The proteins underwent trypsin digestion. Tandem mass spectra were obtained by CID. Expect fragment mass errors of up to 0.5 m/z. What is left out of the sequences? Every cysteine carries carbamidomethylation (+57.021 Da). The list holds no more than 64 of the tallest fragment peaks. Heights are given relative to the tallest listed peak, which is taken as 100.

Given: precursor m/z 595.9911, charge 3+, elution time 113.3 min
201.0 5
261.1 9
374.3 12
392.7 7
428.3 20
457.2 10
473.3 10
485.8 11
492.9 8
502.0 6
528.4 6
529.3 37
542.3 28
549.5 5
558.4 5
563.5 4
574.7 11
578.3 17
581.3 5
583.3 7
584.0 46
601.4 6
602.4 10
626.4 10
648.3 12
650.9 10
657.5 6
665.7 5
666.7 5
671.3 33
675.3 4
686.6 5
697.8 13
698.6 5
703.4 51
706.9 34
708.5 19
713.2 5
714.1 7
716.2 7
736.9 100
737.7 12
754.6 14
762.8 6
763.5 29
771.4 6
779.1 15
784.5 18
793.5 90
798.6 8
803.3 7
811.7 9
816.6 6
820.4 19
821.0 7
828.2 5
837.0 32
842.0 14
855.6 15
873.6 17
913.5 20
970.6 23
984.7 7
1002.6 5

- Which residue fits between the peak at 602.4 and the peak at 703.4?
  Observed 101.0, residue mass 101.0, matched to threonine (T).

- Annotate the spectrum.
  261.1 -> y2 | 374.3 -> y3 | 473.3 -> y4 | 602.4 -> y5 | 703.4 -> y6 | 816.6 -> y7 | 873.6 -> y8 | 1002.6 -> y9 | 502.0 -> y9++ | 558.4 -> y10++ | 665.7 -> y12++ | 671.3 -> b6 | 784.5 -> b7 | 913.5 -> b8 | 970.6 -> b9 | 485.8 -> b9++ | 542.3 -> b10++ | 657.5 -> b12++ | 706.9 -> b13++ | 763.5 -> b14++ | 428.3 -> y8-H2O++ | 584.0 -> b11-H2O++ | 648.3 -> b12-H2O++ | 697.8 -> b13-H2O++ | 754.6 -> b14-H2O++ | 457.2 -> b4 or b8++ | 820.4 -> b15++ or y15-H2O++

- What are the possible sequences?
  KAQEDVLEGLTEVLNK
Chance of being right: 99%
Could also be: none found

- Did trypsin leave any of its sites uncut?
  1, on the C-terminal side of K1.

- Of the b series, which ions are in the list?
  b6, b7, b8, b9, b10, b12, b13 and b14.